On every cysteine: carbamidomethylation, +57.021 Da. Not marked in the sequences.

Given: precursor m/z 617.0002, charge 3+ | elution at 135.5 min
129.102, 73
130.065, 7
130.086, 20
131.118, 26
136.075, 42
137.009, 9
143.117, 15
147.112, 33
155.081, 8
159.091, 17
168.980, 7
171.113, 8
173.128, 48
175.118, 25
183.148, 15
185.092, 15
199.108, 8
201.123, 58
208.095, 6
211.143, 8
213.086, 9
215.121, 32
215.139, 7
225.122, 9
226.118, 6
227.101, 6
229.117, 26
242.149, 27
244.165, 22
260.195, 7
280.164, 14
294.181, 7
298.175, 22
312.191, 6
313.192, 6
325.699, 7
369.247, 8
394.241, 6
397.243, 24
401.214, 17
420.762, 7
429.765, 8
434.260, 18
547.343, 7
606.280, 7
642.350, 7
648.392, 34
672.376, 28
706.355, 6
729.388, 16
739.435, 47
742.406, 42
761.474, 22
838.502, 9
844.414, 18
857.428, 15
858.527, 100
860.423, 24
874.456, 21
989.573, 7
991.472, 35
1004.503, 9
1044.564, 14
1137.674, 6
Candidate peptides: {"LQGGKDFNMPLTISSLK": "very strong"}
Mods: none
Monoisotopic mass: 1847.9815 Da
Share of listed intensity explained: 36%
Cleavages seen: 9 of 16
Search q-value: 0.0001
Precursor neutral mass: 1847.979 Da
Residues whose order the peaks leave open: L1-Q2, G3-N8
Peak assignments: 129.102 -> y1-H2O, 130.086 -> y1-NH3, 147.112 -> y1, 225.122 -> b2-NH3, 242.149 -> b2, 260.195 -> y2, 294.181 -> int(PLT-H2O), 312.191 -> int(PLT), 420.762 -> y8-H2O^2, 429.765 -> y8^2, 434.260 -> y4, 547.343 -> y5, 648.392 -> y6, 761.474 -> y7, 858.527 -> y8, 860.423 -> b8, 989.573 -> y9, 991.472 -> b9

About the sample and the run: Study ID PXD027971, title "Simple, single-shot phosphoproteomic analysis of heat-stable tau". Species in the dataset: Macaca mulatta and Rattus norvegicus. The sample: material: dorsolateral prefrontal cortex; time: 19.5 years of age; age group: aged, low tau phosphorylation; extract: heat-stable fraction, total lysate (unenriched). The protease used was trypsin. Instrument of acquisition: Q Exactive.